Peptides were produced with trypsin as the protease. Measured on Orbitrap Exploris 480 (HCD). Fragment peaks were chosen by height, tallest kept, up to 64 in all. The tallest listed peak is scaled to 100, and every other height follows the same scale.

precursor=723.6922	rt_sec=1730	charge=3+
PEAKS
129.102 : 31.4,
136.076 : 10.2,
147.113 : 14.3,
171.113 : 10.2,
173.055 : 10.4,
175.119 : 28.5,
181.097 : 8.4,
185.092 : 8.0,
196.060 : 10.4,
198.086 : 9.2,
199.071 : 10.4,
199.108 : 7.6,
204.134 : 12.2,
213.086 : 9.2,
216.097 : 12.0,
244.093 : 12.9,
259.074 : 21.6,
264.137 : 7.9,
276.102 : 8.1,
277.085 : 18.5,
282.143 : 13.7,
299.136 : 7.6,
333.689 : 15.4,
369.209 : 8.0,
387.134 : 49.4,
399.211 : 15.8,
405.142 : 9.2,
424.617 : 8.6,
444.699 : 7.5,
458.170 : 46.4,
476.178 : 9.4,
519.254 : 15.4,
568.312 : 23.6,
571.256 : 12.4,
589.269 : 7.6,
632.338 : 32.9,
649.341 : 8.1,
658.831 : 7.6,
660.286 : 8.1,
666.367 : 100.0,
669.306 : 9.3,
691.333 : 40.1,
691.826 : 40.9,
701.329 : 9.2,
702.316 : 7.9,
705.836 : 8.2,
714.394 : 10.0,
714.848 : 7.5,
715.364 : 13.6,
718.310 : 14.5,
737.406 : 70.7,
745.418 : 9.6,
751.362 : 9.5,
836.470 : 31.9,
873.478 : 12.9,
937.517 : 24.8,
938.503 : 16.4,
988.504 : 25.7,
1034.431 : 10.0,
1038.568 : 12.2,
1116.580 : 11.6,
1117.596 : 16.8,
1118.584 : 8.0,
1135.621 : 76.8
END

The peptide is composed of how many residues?
Residue count: 20.

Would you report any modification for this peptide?
Yes, this peptide has oxidation on M2.

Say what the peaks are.
175.119,y(1)
399.211,y(3)
666.367,y(6)
333.689,y(6)++
737.406,y(7)
369.209,y(7)++
836.470,y(8)
937.517,y(9)
1038.568,y(10)
1135.621,y(11)
568.312,y(11)++
632.338,y(12)++
277.085,b(2)
405.142,b(3)
476.178,b(4)
589.269,b(5)
718.310,b(6)
1034.431,b(9)
649.341,y(6)-NH3
1117.596,y(11)-H2O
1118.584,y(11)-NH3
213.086,b(2)-CH4SO
259.074,b(2)-H2O
387.134,b(3)-H2O
458.170,b(4)-H2O
571.256,b(5)-H2O
171.113,internal-VA
181.097,internal-PT-H2O
198.086,internal-SQ-H2O
199.108,internal-PT
216.097,internal-SQ
276.102,internal-M(ox)Q

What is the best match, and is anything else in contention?
EM(ox)QAIETSQPTTVAPAVHSR
P(correct): 0.99

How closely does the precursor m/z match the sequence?
Using the theoretical m/z of 723.6917, one obtains an error of +0.7 ppm.

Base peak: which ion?
The ion at m/z 666.367 is y(6), corresponding to the last 6 residues (PAVHSR), charge 1+.

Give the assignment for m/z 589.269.
That's b(5) at m/z 589.269, in other words the first 5 residues (EMQAI), charge 1+.